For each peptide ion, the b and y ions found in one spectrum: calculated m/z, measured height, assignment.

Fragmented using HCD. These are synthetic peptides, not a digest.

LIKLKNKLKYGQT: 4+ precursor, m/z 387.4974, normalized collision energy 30
120.0655 100 y1+
227.1754 18 b2+
280.2006 3 b7+++
317.8953 3 b8+++
355.2704 12 b3+
419.7973 12 b7++
433.9552 14 b11+++
468.3544 7 b4+
476.3393 4 b8++
476.6414 4 b12+++
478.6328 9 y12+++
596.3038 4 y5+
596.8561 13 y10++
660.9036 8 y11++
709.3879 3 y6+
838.5873 4 b7+

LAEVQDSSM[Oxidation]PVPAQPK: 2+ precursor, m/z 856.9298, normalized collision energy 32
147.1128 3 y1+
185.1284 35 b2+
244.1656 39 y2+
314.1711 49 b3+
372.2242 6 y3+
413.2395 12 b4+
442.2390 3 y8++
443.2613 3 y4+
540.3140 100 y5+
639.3824 2 y6+
650.8137 1 y12++
656.3250 4 b6+
700.3480 1 y13++
736.4352 39 y7+
830.3890 2 b8+
883.4706 6 y8+
970.5026 9 y9+
977.4244 3 b9+
1057.5347 12 y10+
1172.5616 18 y11+
1173.5457 8 b11+
1300.6201 13 y12+
1399.6886 3 y13+
1469.6941 1 b14+
1528.7312 1 y14+

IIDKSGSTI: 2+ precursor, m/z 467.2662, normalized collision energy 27
132.1019 11 y1+
227.1754 16 b2+
233.1496 5 y2+
320.1816 1 y3+
342.2024 1 b3+
401.7189 1 b8++
410.7242 1 y8++
464.2351 3 y5+
470.2973 1 b4+
592.3301 5 y6+
614.3508 1 b6+
701.3828 3 b7+
707.3570 100 y7+
802.4305 9 b8+
820.4411 40 y8+

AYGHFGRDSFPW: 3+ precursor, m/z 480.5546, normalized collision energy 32
205.0972 23 y1+
235.1077 10 b2+
292.1292 2 b3+
302.1499 74 y2+
395.1932 3 b7++
429.1881 11 b4+
452.7067 33 b8++
496.2227 100 b9++
506.2378 1 y8++
569.7569 50 b10++
574.7672 3 y9++
576.2565 6 b5+
603.2780 3 y10++
618.2833 4 b11++
684.8096 2 y11++
789.3791 2 b7+
807.3784 4 y6+
864.3999 4 y7+
904.4060 22 b8+
991.4380 30 b9+
1011.4683 7 y8+
1138.5065 12 b10+

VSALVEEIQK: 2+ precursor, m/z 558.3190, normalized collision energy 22
147.1128 26 y1+
187.1077 52 b2+
258.1448 27 b3+
275.1714 7 y2+
371.2289 44 b4+
388.2554 7 y3+
429.7502 6 y7++
465.2687 18 y8++
470.2973 22 b5+
508.7848 10 y9++
517.2980 16 y4+
599.3399 12 b6+
646.3406 74 y5+
728.3825 9 b7+
745.4091 100 y6+
858.4931 46 y7+
929.5302 58 y8+
1016.5623 42 y9+